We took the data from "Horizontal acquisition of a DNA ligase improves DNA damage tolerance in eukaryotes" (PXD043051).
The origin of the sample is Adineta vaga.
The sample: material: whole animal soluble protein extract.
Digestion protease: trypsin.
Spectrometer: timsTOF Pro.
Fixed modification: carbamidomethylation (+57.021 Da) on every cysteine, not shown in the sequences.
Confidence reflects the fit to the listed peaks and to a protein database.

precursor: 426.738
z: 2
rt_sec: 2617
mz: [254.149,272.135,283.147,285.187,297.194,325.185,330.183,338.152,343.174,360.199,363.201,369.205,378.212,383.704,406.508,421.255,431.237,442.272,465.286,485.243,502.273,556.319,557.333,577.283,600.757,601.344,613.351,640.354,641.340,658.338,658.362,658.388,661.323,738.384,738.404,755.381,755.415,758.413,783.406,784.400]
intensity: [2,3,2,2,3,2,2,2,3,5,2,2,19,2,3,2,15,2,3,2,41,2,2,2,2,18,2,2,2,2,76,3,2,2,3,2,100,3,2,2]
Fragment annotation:
mz,ion
360.199,y3 +ANR
431.237,y4 +A
502.273,y5 +A
601.344,y6 +V
658.362,y7 +G
755.415,y8 +P
378.212,y8^2
272.135,y2-NH3
343.174,y3-NH3
485.243,y5-NH3
641.340,y7-NH3
738.384,y8-NH3
661.323,b8-NH3
254.149,internal PGV
325.185,internal PGVA
Match: PPGVAAANR
Estimated probability: 0.99
Modifications: none
Matched intensity: 83%
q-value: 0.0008
Neutral mass: 851.461 Da
Residues whose order the peaks leave open: A7-R9